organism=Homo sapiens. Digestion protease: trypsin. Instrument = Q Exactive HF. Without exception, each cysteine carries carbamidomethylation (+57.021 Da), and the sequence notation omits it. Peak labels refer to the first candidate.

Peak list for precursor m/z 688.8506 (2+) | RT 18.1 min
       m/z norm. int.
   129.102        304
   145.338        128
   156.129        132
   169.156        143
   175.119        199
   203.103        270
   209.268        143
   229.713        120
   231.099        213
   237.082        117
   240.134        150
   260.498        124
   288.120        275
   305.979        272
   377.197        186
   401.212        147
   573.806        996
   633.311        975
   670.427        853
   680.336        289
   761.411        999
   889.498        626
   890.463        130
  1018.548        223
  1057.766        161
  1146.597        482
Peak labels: {"175.119": "y1", "377.197": "y3", "633.311": "y5", "761.411": "y6", "889.498": "y7", "1018.548": "y8", "1146.597": "y10", "573.806": "y10++", "231.099": "b2", "288.120": "b3", "203.103": "a2", "680.336": "parent-NH3++"}
Matches:
1) TEGAEKKQQMAR (near certain)
Mods: none
Calculated mass: 1375.6878 Da
Mass error: -0.8 ppm
Intensity explained: 66%
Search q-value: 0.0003
Species: Homo sapiens
Measured neutral mass: 1375.687 Da
Stretches of unproven order: T1-E2, M10-A11